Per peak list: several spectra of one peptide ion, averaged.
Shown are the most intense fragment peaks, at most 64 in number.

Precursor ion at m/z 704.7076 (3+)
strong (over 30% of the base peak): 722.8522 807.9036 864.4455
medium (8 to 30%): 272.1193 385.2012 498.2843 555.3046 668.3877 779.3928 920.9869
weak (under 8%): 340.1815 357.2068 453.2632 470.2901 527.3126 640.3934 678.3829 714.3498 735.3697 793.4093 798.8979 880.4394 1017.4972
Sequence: GDVLIGLPSSGVHSN[+0.9840]GFSLVR
How sure: 90%
Modified residues: deamidation on N15 | Monoisotopic mass: 2111.1011 Da | Explained intensity: 96% | Stretches of unproven order: G1-V3, P8-V12, G16-R21
Explained peaks:
m/z 807.9036: y16++
m/z 722.8522: y14++
m/z 864.4455: y17++
m/z 385.2012: b4+
m/z 272.1193: b3+
m/z 498.2843: b5+
m/z 779.3928: y15++
m/z 555.3046: b6+
m/z 668.3877: b7+
m/z 920.9869: y18++
m/z 357.2068: a4+
m/z 470.2901: a5+
m/z 880.4394: y8+
m/z 1017.4972: y9+
m/z 678.3829: y6+
m/z 640.3934: a7+
m/z 793.4093: y7+
m/z 798.8979: y16-H2O++
m/z 527.3126: a6+

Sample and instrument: The sample was sourced from Zea mays. MS/MS fragmentation: CID.